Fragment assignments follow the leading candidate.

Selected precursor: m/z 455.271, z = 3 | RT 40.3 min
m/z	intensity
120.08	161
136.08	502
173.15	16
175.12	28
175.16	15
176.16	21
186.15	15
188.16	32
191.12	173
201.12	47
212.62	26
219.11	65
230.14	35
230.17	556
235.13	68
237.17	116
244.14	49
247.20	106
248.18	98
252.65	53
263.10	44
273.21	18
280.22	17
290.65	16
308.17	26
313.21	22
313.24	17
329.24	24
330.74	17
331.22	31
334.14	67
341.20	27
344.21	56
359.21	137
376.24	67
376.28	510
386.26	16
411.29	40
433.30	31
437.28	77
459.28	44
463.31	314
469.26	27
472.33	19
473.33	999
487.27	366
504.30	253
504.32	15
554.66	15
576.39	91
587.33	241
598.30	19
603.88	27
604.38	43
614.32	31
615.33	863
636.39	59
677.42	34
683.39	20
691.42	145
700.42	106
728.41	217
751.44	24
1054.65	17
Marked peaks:
ion	m/z
y1 +K[TMT6plex]	376.28
y2 +P	473.33
y2(2+)	237.17
y3 +Y	636.39
b1 +[TMT6plex]-E	359.21
b2 +Q	487.27
b3 +Q	615.33
b4 +L	728.41
b2-H2O	469.26
b3-NH3	598.30
a1	331.22
a2	459.28
a3	587.33
a4	700.42
Imm-Y	136.08
whole tag	230.17
Hits:
  [TMT6plex]-EQQLYPK[TMT6plex] | confident, 99%
Modified residues: a TMT 6/10/11-plex tag on the N-terminus and a TMT 6/10/11-plex tag on K7
Calculated mass: 1362.7913 Da
Share of listed intensity explained: 64%
Backbone bonds with an ion: 6 of 6
Precursor neutral mass: 1362.791 Da
Order taken from the database: none

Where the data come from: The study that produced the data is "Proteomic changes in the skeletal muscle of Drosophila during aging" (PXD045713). Sample from Drosophila melanogaster. Recorded for this sample: run type: fraction series; strain: w1118; material: thorax (skeletal muscle), male; mixed conditions: age 1 week and 8 weeks; fraction: 15. The protease used was trypsin. The peptide ions were fragmented by HCD; the mass spectrometer was Orbitrap Fusion.